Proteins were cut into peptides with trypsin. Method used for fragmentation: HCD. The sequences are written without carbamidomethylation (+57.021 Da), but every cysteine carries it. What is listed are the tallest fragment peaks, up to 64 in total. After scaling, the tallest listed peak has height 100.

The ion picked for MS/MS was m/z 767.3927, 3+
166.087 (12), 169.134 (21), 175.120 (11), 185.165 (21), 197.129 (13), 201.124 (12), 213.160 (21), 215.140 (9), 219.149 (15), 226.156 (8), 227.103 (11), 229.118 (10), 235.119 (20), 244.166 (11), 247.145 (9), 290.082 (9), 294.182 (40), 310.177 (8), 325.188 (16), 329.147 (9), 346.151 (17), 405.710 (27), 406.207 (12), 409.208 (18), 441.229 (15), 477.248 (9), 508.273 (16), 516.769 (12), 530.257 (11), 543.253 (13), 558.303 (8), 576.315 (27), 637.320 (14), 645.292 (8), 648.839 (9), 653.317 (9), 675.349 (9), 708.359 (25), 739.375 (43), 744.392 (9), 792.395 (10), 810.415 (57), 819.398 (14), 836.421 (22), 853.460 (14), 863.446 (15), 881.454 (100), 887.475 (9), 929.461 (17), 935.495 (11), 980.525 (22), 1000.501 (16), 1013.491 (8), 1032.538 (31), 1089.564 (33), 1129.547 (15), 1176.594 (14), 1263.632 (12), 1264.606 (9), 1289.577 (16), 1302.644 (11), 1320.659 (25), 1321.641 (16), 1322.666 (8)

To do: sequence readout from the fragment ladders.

Neutral mass 2299.156 Da (precursor m/z 767.3927, 3+).

Starting from water plus a proton (19.018), the y series reads from the C-terminus:
y2 294.182: +275.164 = perhaps F + K (order unknown)
y3 409.208: +115.026 = D
y4 508.273: +99.065 = V
y5 637.320: +129.047 = E
y6 708.359: +71.039 = A
y7 836.421: +128.062 = Q
y8 935.495: +99.074 = V
y9 1032.538: +97.043 = P
y10 1089.564: +57.026 = G
y11 1176.594: +87.030 = S
y12 1263.632: +87.038 = S
y13 1320.659: +57.027 = G
From the last y ion to the intact peptide (MH+): 979.50 = a gap that this step does not resolve

Series: b; read from: N-terminus; start: a proton (1.007):
b2 235.119: +234.112 = perhaps A + Y, or F + S, or H + P (order unknown)
b4 477.248: +242.129 = perhaps E + L/I, or K + N (order unknown)
b5 576.315: +99.067 = V
b6 739.375: +163.060 = Y
b7 810.415: +71.040 = A
b8 881.454: +71.039 = A
b9 980.525: +99.071 = V

Together the steps give <gap 234.112><gap 242.129>VYAAVGSSGPVQAEVD<gap 275.164>, with each open stretch written as its mass.

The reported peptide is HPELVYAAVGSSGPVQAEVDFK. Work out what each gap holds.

- HP: calculated 234.112, observed 234.112
- EL: calculated 242.127, observed 242.129
- FK: calculated 275.163, observed 275.164
The peptide's calculated mass is 2299.148 Da.

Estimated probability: 0.99
Fragment annotation:
* 169.134 = internal PV-CO
* 185.165 = internal LV-CO
* 197.129 = internal PV
* 201.124 = internal EV-CO
* 213.160 = internal LV
* 227.103 = internal PE
* 229.118 = internal EV
* 235.119 = b2+
* 294.182 = y2+
* 325.188 = internal PVQ
* 329.147 = internal QAE
* 346.151 = b3-H2O+
* 405.710 = b7++
* 409.208 = y3+
* 441.229 = b8++
* 477.248 = b4+
* 508.273 = y4+
* 516.769 = y9++
* 558.303 = b5-H2O+
* 576.315 = b5+
* 637.320 = y5+
* 708.359 = y6+
* 739.375 = b6+
* 792.395 = b7-H2O+
* 810.415 = b7+
* 819.398 = y7-NH3+
* 836.421 = y7+
* 853.460 = a8+
* 863.446 = b8-H2O+
* 881.454 = b8+
* 935.495 = y8+
* 980.525 = b9+
* 1032.538 = y9+
* 1089.564 = y10+
* 1176.594 = y11+
* 1263.632 = y12+
* 1302.644 = y13-H2O+
* 1320.659 = y13+